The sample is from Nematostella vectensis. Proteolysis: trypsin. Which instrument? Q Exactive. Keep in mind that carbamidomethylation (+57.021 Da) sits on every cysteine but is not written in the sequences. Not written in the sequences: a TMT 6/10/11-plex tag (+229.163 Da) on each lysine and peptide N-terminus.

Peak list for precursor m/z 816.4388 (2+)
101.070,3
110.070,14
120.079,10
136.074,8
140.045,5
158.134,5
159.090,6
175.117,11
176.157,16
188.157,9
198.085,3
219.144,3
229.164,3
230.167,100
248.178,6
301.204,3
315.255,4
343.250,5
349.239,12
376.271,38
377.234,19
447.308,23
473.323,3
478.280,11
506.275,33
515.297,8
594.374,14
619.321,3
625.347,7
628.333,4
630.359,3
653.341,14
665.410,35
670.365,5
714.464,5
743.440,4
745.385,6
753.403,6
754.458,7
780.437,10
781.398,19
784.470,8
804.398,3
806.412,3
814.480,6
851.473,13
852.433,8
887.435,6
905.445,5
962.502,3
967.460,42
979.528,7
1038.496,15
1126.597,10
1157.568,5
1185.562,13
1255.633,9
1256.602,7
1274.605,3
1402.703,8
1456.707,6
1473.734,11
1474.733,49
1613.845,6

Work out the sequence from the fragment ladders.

A neutral mass of 1630.863 Da follows from the precursor at m/z 816.4388 with charge 2+.

From the C-terminus, the y series, with water plus one proton (19.018) as its origin:
y1 376.271: +357.253 = K(+229.16)
y2 447.308: +71.037 = A
y3 594.374: +147.066 = F
y4 665.410: +71.036 = A
y5 780.437: +115.027 = D
y6 851.473: +71.036 = A
y7 979.528: +128.055 = Q
y8 1126.597: +147.069 = F
y9 1255.633: +129.036 = E
Last y ion to MH+: 376.24 = F with the terminal +229.16

Here is the b series, read from the N-terminus and starting from a proton (1.007):
b1 377.234: +376.227 = F with the terminal +229.16
b2 506.275: +129.041 = E
b3 653.341: +147.066 = F
b4 781.398: +128.057 = Q
b5 852.433: +71.035 = A
b6 967.460: +115.027 = D
b7 1038.496: +71.036 = A
b8 1185.562: +147.066 = F
b9 1256.602: +71.040 = A
Remainder from the last b ion to MH+ minus water: 357.26 = K(+229.16)

The peptide comes out as FEFQADAFAK, calculated mass 1630.876 Da.

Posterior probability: 99%
Identified fragments: 230.167 = tag ion; 967.460 = b6; 376.271 = y1; 665.410 = y4; 506.275 = b2; 447.308 = y2; 377.234 = b1; 781.398 = b4; 1038.496 = b7; 594.374 = y3; 653.341 = b3; 1185.562 = b8; 851.473 = y6; 349.239 = a1; 478.280 = a2; 1126.597 = y8; 780.437 = y5; 120.079 = Imm-F; 1255.633 = y9; 852.433 = b5; 1256.602 = b9; 979.528 = y7; 625.347 = a3; 753.403 = a4; 1157.568 = a8; 962.502 = y7-NH3; 101.070 = Imm-Q; 619.321 = y9-H2O++